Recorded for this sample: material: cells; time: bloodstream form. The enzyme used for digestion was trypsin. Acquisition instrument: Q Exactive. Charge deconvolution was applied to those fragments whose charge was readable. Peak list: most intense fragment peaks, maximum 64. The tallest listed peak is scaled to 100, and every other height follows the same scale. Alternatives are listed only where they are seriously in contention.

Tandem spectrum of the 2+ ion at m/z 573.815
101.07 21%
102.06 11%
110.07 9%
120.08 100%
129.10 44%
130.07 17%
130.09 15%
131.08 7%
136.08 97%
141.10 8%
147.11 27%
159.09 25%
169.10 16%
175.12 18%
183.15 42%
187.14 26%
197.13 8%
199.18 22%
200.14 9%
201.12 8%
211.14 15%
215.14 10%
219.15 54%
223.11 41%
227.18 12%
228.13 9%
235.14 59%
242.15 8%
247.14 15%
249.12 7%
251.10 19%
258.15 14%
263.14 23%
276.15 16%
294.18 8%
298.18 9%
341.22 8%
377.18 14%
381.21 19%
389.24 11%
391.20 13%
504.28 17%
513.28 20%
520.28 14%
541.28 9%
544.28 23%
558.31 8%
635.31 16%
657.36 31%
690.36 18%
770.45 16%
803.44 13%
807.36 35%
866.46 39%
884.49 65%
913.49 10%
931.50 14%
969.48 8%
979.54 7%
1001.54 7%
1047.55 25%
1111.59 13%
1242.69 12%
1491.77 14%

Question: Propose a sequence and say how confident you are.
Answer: VYNLLYSFK
Assignment confidence: secure

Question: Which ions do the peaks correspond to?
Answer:
  120.08 Imm-F
  129.10 y(1)-H2O+
  130.09 y(1)-NH3+
  136.08 Imm-Y
  147.11 y(1)+
  235.14 a(2)+
  263.14 b(2)+
  294.18 y(2)+
  341.22 int NLL
  377.18 b(3)+
  381.21 y(3)+
  391.20 int YNL
  504.28 int YNLL
  544.28 y(4)+
  657.36 y(5)+
  770.45 y(6)+
  884.49 y(7)+
  1047.55 y(8)+

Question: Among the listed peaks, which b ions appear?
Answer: b2 and b3.

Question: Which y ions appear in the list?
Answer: y1, y2, y3, y4, y5, y6, y7 and y8.

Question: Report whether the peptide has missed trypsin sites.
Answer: It has none.